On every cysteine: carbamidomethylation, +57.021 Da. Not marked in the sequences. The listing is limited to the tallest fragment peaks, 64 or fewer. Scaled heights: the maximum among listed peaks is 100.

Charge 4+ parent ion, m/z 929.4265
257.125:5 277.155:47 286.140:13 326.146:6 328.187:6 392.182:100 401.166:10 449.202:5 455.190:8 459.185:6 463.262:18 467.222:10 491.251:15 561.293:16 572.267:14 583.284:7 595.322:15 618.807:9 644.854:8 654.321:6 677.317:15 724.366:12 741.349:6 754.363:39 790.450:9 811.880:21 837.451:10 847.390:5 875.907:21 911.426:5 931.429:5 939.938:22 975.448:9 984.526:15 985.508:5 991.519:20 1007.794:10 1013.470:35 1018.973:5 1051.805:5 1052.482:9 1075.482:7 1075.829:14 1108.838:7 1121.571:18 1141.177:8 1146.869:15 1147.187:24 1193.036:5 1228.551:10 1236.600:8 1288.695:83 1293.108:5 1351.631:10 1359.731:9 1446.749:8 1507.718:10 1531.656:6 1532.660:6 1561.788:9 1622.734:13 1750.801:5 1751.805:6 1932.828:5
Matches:
1. YIDVADPNNEKASSSSSAGAGAN(deam)GVDDHFLEKYER [0.99]
Modifications: deamidation on N23; Formula: C157H236N44O61; Mass error: +1.4 ppm; Explained intensity: 67%; Bond coverage: 23 of 34; Species: Leishmania tarentolae; Measured neutral mass: 3713.677 Da
Ion assignments: 467.22 y3; 595.32 y4; 724.37 y5; 837.45 y6; 984.53 y7; 1121.57 y8; 561.29 y8++; 1236.60 y9; 618.81 y9++; 1351.63 y10; 1507.72 y12; 754.36 y12++; 1622.73 y13; 811.88 y13++; 847.39 y14++; 1750.80 y15; 875.91 y15++; 911.43 y16++; 939.94 y17++; 975.45 y18++; 1018.97 y19++; 1193.04 y23++; 1228.55 y24++; 1013.47 y29+++; 1051.81 y30+++; 1075.48 y31+++; 1146.87 y33+++; 277.16 b2; 392.18 b3; 491.25 b4; 677.32 b6; 931.43 y17-NH3++; 257.13 internal AGAG; 286.14 internal DVA; 326.15 internal PNN; 328.19 internal IDV; 401.17 internal DVAD; 455.19 internal PNNE; 583.28 internal PNNEK; 654.32 internal PNNEKA; 1751.81 y15 13C

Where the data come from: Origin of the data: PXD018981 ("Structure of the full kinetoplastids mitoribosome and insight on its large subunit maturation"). The study's record names Leishmania tarentolae and Trypanosoma cruzi cruzi. Proteolytic enzyme: trypsin. The experiment used Q Exactive as its mass spectrometer.